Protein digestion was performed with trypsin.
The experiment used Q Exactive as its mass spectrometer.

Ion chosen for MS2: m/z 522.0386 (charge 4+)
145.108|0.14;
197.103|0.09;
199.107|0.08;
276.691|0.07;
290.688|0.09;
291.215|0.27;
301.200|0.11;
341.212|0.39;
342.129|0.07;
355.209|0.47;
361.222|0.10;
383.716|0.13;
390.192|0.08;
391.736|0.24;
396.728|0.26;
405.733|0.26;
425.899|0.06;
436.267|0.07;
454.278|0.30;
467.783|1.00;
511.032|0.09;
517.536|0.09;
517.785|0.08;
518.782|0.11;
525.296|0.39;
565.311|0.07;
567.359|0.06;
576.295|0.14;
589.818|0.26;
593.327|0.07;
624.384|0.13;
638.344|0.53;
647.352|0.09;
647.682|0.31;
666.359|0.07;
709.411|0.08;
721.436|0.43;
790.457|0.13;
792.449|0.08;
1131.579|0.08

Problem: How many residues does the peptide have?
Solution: The peptide is 14 residues long.

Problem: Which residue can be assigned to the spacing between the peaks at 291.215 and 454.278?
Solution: The interval measures 163.063 and matches tyrosine (Y), residue mass 163.063.

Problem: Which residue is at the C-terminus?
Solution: The residue is lysine (K).

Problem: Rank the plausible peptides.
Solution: [iTRAQ4plex]-YK[iTRAQ4plex]ETPEN[Deamidated]GRPGIYK[iTRAQ4plex], probability 99%

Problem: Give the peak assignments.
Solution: cleaved tag = 145.108; int(TP) = 199.107; b2++ = 290.688; y1 = 291.215; int(PEN[Deamidated]) = 342.129; b3++ = 355.209; y5++ = 361.222; b4-H2O++ = 396.728; b4++ = 405.733; y10+++ = 425.899; y2-H2O = 436.267; y2 = 454.278; y7++ = 467.783; prec-H2O++++ = 517.536; prec-NH3++++ = 517.785; b6++ = 518.782; y8++ = 525.296; y3 = 567.359; b7++ = 576.295; y9++ = 589.818; y13+++ = 593.327; y4 = 624.384; y10++ = 638.344; b3 = 709.411; y5 = 721.436; b4-H2O = 792.449